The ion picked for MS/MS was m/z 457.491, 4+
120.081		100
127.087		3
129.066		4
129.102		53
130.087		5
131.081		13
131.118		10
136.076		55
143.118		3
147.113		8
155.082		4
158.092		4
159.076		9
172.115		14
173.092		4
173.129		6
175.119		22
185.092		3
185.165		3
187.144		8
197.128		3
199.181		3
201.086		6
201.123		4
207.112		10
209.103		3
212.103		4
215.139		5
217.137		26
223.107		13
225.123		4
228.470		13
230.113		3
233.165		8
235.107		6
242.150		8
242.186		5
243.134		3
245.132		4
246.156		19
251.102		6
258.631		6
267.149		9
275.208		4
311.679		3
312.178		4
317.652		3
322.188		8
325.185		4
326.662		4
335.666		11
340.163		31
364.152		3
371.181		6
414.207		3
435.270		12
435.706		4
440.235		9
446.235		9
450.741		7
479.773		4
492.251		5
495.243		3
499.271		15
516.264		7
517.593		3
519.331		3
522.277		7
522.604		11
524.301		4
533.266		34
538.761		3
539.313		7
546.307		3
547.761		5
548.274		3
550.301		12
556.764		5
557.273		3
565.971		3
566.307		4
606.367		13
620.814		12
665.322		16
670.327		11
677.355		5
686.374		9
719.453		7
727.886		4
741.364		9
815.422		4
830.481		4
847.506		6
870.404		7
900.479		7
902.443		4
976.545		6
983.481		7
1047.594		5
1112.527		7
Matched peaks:
175.119 → y(1)
246.156 → y(2)
446.235 → y(4)
533.266 → y(5)
670.327 → y(6)
335.666 → y(6)^2
741.364 → y(7)
371.181 → y(7)^2
870.404 → y(8)
435.706 → y(8)^2
983.481 → y(9)
492.251 → y(9)^2
1112.527 → y(10)
556.764 → y(10)^2
620.814 → y(11)^2
414.207 → y(11)^3
677.355 → y(12)^2
727.886 → y(13)^2
565.971 → y(15)^3
245.132 → b(2)
158.092 → y(1)-NH3
326.662 → y(6)-H2O^2
547.761 → y(10)-H2O^2
217.137 → a(2)
566.307 → y(15)^3 isotope
Matches:
1) MLQTLKELEAHSAEAR (confidence 0.99)
Modified residues: none; Elemental formula: C77H131N23O26S; Calculated monoisotopic mass: 1825.9356 Da; Backbone bonds with an ion: 14 of 15; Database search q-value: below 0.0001; Species: Homo sapiens; Observed mass: 1825.935 Da; Residues whose order the peaks leave open: A13-E14
Looks chimeric with: ASYAEQLSMLKK (3+, m/z 456.91): y(1) 147.113, b(2) 159.076, y(2) 275.208, y(4) 519.331, y(5) 606.367, y(7) 847.506, y(8) 976.545

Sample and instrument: Source organism: Homo sapiens. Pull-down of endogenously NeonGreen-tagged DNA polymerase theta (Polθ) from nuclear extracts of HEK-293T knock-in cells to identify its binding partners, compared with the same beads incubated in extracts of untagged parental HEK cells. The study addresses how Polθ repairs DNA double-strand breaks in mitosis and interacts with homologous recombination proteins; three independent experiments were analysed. Recorded for this sample: strain: HEK-293T; material: nuclear extract; extract: mNeonGreen-Trap immunoprecipitation. The protease here was trypsin. Tandem mass spectra were obtained on Orbitrap Exploris 480 by means of HCD fragmentation.